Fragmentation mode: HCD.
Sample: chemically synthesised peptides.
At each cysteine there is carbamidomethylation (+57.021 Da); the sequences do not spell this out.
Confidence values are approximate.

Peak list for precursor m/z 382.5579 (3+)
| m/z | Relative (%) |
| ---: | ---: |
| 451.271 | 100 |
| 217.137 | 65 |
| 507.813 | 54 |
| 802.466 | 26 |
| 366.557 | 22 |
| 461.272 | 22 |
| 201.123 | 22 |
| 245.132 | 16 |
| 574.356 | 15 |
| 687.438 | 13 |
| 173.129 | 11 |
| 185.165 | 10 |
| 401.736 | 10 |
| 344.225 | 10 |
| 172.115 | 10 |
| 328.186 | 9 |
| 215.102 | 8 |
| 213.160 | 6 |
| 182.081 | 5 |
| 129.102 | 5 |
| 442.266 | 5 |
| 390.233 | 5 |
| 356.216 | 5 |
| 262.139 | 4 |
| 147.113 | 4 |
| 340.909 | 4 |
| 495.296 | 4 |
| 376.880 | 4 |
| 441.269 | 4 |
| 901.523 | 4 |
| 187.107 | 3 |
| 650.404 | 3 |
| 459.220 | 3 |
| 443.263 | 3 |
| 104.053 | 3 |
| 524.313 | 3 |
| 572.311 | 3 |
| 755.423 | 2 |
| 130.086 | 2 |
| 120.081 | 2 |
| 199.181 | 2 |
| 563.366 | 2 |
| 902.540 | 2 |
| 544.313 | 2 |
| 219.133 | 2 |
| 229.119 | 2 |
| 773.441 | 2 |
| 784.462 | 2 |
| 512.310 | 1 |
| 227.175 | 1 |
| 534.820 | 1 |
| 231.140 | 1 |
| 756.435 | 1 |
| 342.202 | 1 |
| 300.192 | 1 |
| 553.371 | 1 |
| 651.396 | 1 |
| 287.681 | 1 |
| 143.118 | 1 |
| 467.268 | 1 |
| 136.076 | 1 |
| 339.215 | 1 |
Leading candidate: MIVDLLAKDK, 0.99
Modifications: none
Chemical formula: C51H92N12O15S
Theoretical neutral mass: 1144.6526 Da
Precursor error: -0.6 ppm
Intensity explained: 82%
Backbone bonds with an ion: 9 of 9
Measured neutral mass: 1144.652 Da
Stretches of unproven order: none
Fragment matches:
immonium M 104.053
y1-H2O 129.102
y1-NH3 130.086
y1 147.113
int(IV-CO) 185.165
y3-NH3++ 187.107
int(LL-CO) 199.181
int(DL-CO) 201.123
int(IV) 213.160
int(VD) 215.102
a2 217.137
int(LL) 227.175
int(DL) 229.119
y4++ 231.140
b2 245.132
y2 262.139
y5++ 287.681
int(IVD) 328.186
int(DLL) 342.202
y6++ 344.225
parent-NH3+++ 376.880
y3 390.233
y7++ 401.736
int(IVDL) 441.269
y8-H2O++ 442.266
y4-H2O 443.263
y8++ 451.271
y4 461.272
y9++ 507.813
a5 544.313
b5 572.311
y5 574.356
y6 687.438
b7 756.435
y7-H2O 784.462
y7 802.466